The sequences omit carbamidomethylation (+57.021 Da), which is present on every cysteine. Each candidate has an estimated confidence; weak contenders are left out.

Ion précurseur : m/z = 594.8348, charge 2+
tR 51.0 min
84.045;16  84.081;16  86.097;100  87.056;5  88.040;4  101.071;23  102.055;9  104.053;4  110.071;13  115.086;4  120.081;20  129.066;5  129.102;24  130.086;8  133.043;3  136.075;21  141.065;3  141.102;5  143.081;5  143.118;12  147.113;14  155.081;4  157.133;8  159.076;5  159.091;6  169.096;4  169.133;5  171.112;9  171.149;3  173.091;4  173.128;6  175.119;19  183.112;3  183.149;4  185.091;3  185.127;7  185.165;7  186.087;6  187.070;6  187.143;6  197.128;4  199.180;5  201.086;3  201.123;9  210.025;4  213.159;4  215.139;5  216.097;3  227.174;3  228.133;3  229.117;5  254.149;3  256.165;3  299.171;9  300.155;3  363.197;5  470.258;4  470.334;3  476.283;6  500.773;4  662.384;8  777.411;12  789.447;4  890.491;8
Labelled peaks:
y(1) +R 175.12
y(3) +ST 363.20
y(4) +I 476.28
y(6) +SV 662.38
y(7) +D 777.41
y(8) +L 890.49
b(2) +LG 171.11
b(3) +Q 299.17
y(9)-H2O^2+ 500.77
a(2) 143.12
imm Q-NH3 84.05
imm L/I 86.10
imm D 88.04
imm Q 101.07
Call: LGQLDSVISTR (prob. 0.99)
Precursor mass error: +3.4 ppm
Explained intensity: 43%
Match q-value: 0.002
Organism: Phaeocystis antarctica
Residues whose order the peaks leave open: L1-G2, S6-V7, S9-T10

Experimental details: The analysed material came from Phaeocystis antarctica. Digest: trypsin. Spectrometer: Q Exactive.